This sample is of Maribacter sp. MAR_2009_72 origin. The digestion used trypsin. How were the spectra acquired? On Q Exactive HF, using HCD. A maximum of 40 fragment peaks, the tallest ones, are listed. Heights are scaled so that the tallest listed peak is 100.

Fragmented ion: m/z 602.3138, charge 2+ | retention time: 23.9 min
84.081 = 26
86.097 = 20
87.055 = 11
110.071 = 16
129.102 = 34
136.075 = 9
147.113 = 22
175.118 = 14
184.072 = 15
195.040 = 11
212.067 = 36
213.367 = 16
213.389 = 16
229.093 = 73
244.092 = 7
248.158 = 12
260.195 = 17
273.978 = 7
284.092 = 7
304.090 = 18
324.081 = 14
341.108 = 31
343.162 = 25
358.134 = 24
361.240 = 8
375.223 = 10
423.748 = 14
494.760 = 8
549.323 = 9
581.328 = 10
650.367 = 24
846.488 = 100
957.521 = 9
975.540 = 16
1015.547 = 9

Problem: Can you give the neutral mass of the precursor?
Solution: Result 1202.613 Da; calc: (m/z − 1.00728) × 2.

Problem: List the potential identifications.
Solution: NNEPVTSTITK - 0.99

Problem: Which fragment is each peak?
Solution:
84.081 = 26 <K-NH3 immonium>
86.097 = 20 <L/I immonium>
87.055 = 11 <a1>
110.071 = 16 <?>
129.102 = 34 <y1-H2O>
136.075 = 9 <?>
147.113 = 22 <y1>
175.118 = 14 <?>
184.072 = 15 <?>
195.040 = 11 <?>
212.067 = 36 <b2-NH3>
213.367 = 16 <?>
213.389 = 16 <?>
229.093 = 73 <b2>
244.092 = 7 <int(NE)>
248.158 = 12 <y2>
260.195 = 17 <?>
273.978 = 7 <?>
284.092 = 7 <?>
304.090 = 18 <?>
324.081 = 14 <?>
341.108 = 31 <b3-NH3>
343.162 = 25 <?>
358.134 = 24 <b3>
361.240 = 8 <y3>
375.223 = 10 <y7++>
423.748 = 14 <y8++>
494.760 = 8 <?>
549.323 = 9 <y5>
581.328 = 10 <?>
650.367 = 24 <y6>
846.488 = 100 <y8>
957.521 = 9 <y9-H2O>
975.540 = 16 <y9>
1015.547 = 9 <?>

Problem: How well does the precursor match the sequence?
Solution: A theoretical m/z of 602.3144 puts the error at -1.0 ppm.

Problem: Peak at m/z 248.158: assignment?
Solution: It is y2 at m/z 248.158: the last 2 residues (TK), charge 1+.

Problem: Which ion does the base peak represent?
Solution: What appears at m/z 846.488 is y8, namely the last 8 residues (PVTSTITK), charge 1+.

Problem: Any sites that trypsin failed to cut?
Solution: Count: 0.